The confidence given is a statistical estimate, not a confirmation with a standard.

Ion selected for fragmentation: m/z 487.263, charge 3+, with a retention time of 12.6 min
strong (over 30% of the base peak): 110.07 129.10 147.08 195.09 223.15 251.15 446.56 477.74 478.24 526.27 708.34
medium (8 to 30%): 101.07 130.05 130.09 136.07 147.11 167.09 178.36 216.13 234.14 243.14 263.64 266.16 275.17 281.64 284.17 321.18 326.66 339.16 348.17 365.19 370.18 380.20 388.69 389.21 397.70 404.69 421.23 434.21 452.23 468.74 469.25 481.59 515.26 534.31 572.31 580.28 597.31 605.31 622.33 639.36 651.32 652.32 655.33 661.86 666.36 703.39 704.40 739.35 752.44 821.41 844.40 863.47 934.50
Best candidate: HLGGSQQLLHNKQ
Probability: 0.99
Modifications: none | Theoretical neutral mass: 1458.7692 Da | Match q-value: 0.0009 | Source protein: Semenogelin-1 (SEMG1, P04279) | Residues: 99-111 | Precursor neutral mass: 1458.767 Da | Cleavage: one end was not made by the enzyme
Peaks accounted for: Q immonium at 101.07; H immonium at 110.07; y1-NH3 at 130.05; y1 at 147.08; a2 at 223.15; int(NK) at 243.14; b2 at 251.15; y4++ at 263.64; y2 at 275.17; b6-H2O++ at 281.64; b4 at 365.19; int(HNK) at 380.20; b5-H2O at 434.21; b5 at 452.23; precursor-NH3+++ at 481.59; y4 at 526.27; b6 at 580.28; y11++ at 605.31; y5-NH3 at 622.33; y5 at 639.36; y12++ at 661.86; b7 at 708.34; y6 at 752.44; b8 at 821.41; y7-NH3 at 863.47; b9 at 934.50

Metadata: The sample derives from Homo sapiens. The sample: material: sperm; extract: acid-extracted protamines, gel bands of protamine 1 and 2. Digestion enzyme: trypsin. Note that the instrument was Orbitrap Fusion Lumos.